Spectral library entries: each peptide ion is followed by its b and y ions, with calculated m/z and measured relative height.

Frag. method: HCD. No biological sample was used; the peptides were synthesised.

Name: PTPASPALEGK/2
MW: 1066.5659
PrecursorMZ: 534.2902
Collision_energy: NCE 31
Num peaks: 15
147.113 1 y1
199.108 39 b2
204.134 10 y2
307.679 2 y6^2+
333.177 5 y3
351.195 2 y7^2+
435.240 91 y9^2+
446.261 5 y4
485.764 8 y10^2+
517.298 2 y5
614.351 37 y6
701.383 38 y7
772.420 24 y8
869.473 100 y9
970.520 6 y10

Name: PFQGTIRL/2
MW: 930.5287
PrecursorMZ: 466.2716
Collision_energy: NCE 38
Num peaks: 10
132.102 15 y1
245.128 31 b2
288.203 14 y2
373.187 4 b3
401.287 8 y3
502.335 8 y4
559.356 84 y5
687.415 100 y6
800.441 7 b7
834.483 82 y7

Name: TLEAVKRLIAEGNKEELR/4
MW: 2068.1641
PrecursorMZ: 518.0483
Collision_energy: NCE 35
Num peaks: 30
175.119 13 y1
215.139 37 b2
288.203 29 y2
337.695 7 y5^2+
344.182 4 b3
394.717 4 y6^2+
415.219 3 b4
417.246 15 y3
423.227 16 y7^2+
487.749 3 y8^2+
514.287 1 b5
519.302 4 y13^3+
523.267 5 y9^2+
546.288 27 y4
552.325 11 y14^3+
576.004 41 y15^3+
579.809 1 y10^2+
619.018 100 y16^3+
636.351 1 y11^2+
656.713 15 y17^3+
674.383 7 y5
714.402 2 y12^2+
778.449 7 y13^2+
788.426 2 y6
827.984 6 y14^2+
845.448 6 y7
863.502 5 y15^2+
928.023 1 y16^2+
974.490 3 y8
1045.527 4 y9

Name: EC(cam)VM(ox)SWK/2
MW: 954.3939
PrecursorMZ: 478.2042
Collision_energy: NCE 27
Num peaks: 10
147.113 42 y1
290.081 16 b2
333.192 22 y2
333.668 19 y5^2+
389.149 3 b3
413.683 14 y6^2+
420.224 93 y3
567.260 99 y4
666.328 100 y5
826.359 9 y6

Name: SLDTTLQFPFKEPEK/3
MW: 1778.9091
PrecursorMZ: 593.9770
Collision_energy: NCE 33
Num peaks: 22
147.113 26 y1
187.108 3 y3^2+
201.123 86 b2
316.150 56 b3
373.208 65 y3
437.737 11 y7^2+
511.271 7 y8^2+
575.301 8 y9^2+
630.346 11 y5
631.330 10 b6
631.843 22 y10^2+
682.366 28 y11^2+
732.890 27 y12^2+
759.388 7 b7
777.414 11 y6
790.404 84 y13^2+
874.467 100 y7
1003.509 7 b9
1021.535 49 y8
1149.594 20 y9
1150.578 12 b10
1262.678 7 y10

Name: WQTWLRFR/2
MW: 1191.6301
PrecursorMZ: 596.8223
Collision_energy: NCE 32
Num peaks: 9
175.119 100 y1
315.145 85 b2
322.187 42 y2
389.230 32 y5^2+
503.783 60 y7^2+
777.452 28 y5
871.457 42 b6
878.500 69 y6
1018.526 33 b7

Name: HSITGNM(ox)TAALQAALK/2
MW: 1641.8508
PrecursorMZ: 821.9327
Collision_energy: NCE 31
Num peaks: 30
147.113 39 y1
225.098 100 b2
260.197 37 y2
331.234 26 y3
338.182 41 b3
402.271 26 y4
439.230 20 b4
465.211 6 b9^2+
500.729 20 b10^2+
530.330 18 y5
557.271 21 b11^2+
610.294 5 b6
621.301 6 b12^2+
643.414 15 y6
653.345 8 y13^2+
656.819 53 b13^2+
692.338 7 b14^2+
714.451 18 y7
785.488 24 y8
886.536 13 y9
929.415 17 b9
1000.452 37 b10
1033.571 7 y10
1113.536 25 b11
1204.635 31 y12
1305.683 40 y13
1312.631 7 b13
1383.669 19 b14
1418.767 29 y14
1505.799 18 y15

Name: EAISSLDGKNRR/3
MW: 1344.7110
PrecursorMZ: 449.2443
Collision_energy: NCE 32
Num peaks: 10
175.119 16 y1
201.087 8 b2
315.693 55 y5^2+
373.207 7 y6^2+
429.749 12 y7^2+
473.265 40 y8^2+
516.781 100 y9^2+
573.323 26 y10^2+
608.841 7 y11^2+
630.379 3 y5